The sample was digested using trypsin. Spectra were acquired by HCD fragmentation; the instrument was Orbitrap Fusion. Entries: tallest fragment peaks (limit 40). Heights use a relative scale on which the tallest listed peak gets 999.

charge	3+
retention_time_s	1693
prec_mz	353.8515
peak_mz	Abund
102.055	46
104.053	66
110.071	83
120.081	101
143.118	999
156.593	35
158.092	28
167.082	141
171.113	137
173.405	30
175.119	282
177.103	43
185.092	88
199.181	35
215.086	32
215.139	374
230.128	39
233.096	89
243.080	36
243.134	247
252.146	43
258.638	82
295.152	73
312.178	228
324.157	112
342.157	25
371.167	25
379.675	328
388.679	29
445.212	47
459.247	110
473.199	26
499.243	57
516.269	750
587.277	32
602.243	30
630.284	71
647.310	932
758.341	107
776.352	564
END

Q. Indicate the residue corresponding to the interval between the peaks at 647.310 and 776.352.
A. The match is glutamate (E): gap 129.042, residue mass 129.043.

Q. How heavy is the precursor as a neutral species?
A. 1058.533 Da, i.e. (m/z − 1.00728) × 3.

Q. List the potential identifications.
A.
1) GLIEMGFHR, 0.99

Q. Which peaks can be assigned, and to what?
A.
  175.119 y1 +R
  312.178 y2 +H
  156.593 y2^2
  459.247 y3 +F
  230.128 y3^2
  516.269 y4 +G
  258.638 y4^2
  647.310 y5 +M
  324.157 y5^2
  776.352 y6 +E
  388.679 y6^2
  171.113 b2 +GL
  158.092 y1-NH3
  295.152 y2-NH3
  499.243 y4-NH3
  630.284 y5-NH3
  758.341 y6-H2O
  379.675 y6-H2O^2
  143.118 a2
  215.139 int. IE-CO
  243.134 int. IE
  342.157 int. GFH
  473.199 int. MGFH
  102.055 immonium E
  104.053 immonium M
  110.071 immonium H
  120.081 immonium F

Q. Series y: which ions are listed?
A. y1, y2, y3, y4, y5 and y6.

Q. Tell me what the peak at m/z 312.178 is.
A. The m/z 312.178 peak is y2, meaning the last 2 residues (HR), charge 1+.